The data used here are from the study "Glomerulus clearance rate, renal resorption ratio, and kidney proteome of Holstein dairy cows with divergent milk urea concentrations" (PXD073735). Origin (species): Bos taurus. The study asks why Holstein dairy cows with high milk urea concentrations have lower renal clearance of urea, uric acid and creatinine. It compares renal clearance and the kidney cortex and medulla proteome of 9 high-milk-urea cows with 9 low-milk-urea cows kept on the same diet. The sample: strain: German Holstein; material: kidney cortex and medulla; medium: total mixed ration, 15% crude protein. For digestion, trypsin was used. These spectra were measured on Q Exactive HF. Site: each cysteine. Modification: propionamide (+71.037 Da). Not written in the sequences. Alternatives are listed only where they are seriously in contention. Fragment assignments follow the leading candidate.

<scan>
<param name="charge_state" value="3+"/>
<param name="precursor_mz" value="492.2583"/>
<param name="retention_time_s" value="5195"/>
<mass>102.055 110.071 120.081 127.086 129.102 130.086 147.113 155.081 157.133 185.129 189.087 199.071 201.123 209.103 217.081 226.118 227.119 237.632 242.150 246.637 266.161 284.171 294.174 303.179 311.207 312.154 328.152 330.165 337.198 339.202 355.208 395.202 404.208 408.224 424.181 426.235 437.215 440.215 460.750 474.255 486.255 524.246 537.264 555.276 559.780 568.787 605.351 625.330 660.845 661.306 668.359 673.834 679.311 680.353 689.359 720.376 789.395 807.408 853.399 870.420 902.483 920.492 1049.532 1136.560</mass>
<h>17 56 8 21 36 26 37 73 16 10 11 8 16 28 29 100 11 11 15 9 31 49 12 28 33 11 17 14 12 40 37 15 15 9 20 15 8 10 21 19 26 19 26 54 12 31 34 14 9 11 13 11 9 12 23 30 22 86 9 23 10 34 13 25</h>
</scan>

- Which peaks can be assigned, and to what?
  102.055 imm E, 110.071 imm H, 127.086 a2, 129.102 y1-H2O, 130.086 y1-NH3, 147.113 y1, 155.081 b2, 157.133 int AL-CO, 185.129 int AL, 189.087 int SE-CO, 199.071 int SE-H2O, 201.123 int LS, 209.103 int HA, 217.081 int SE, 226.118 b3, 242.150 int GAL, 246.637 y4^2+, 266.161 y2-H2O, 284.171 y2, 303.179 y5^2+, 311.207 a4, 312.154 int LSE-H2O, 330.165 int LSE, 337.198 y3-H2O, 339.202 b4, 355.208 y3, 395.202 y7-H2O^2+, 404.208 y7^2+, 408.224 b5-H2O, 426.235 b5, 437.215 int DLHA, 460.750 y8^2+, 474.255 y4-H2O, 486.255 precursor-H2O^3+, 537.264 b6-H2O, 555.276 b6, 559.780 y10-H2O^2+, 568.787 y10^2+, 605.351 y5, 625.330 y11^2+, 660.845 y12^2+, 668.359 b7, 680.353 y13-H2O^2+, 689.359 y13^2+, 720.376 y6, 789.395 y7-H2O, 807.408 y7, 870.420 b9, 902.483 y8-H2O, 920.492 y8, 1049.532 y9, 1136.560 y10

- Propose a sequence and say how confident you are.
  PGALSELSDLHAHK [secure, 99%]

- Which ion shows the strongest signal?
  The ion at m/z 226.118 is b3, corresponding to the first 3 residues (PGA), charge 1+.